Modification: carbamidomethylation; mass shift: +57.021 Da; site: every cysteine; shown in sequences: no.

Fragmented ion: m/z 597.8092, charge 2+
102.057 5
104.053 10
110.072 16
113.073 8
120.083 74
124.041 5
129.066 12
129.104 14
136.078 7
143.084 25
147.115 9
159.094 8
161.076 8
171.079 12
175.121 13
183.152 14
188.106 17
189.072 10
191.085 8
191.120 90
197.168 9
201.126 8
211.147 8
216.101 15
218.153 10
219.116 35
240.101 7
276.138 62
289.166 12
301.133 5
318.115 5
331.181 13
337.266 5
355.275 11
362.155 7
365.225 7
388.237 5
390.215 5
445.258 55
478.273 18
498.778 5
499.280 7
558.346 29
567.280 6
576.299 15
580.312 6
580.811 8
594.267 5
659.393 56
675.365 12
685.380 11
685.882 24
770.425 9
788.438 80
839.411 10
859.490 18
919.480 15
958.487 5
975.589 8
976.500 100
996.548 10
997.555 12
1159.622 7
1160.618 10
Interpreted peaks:
175.12: y1 +R
289.17: y2 +N
388.24: y3 +V
445.26: y4 +G
558.35: y5 +I
659.39: y6 +T
788.44: y7 +E
919.48: y8 +M
976.50: y9 +G
219.12: b2 +AF
276.14: b3 +G
770.43: y7-H2O
958.49: y9-H2O
191.12: a2
161.08: internal GM-CO
189.07: internal GM
318.12: internal GME
102.06: imm(E)
104.05: imm(M)
120.08: imm(F)
Ranked matches: {"AFGMETIGVNR": "high, 99%"}
Modified residues: none; Chemical formula: C51H83N15O16S; Share of listed intensity explained: 60%; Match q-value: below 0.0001; Order taken from the database: A1-F2
Probably co-isolated: NTGM[+15.9949]PIYHALVWQSR, charge 3, m/z 596.97; its peaks: b2 216.10, y3 390.22, y4 576.30, y5 675.37, y7 859.49, y8 996.55, y9 1159.62

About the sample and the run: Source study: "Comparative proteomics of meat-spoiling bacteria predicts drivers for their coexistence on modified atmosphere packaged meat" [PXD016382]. The sample: material: bacterial cells; medium: meat simulation medium; time: exponential growth phase. Enzymatic digestion was performed using trypsin. Acquired on Q Exactive HF-X with HCD.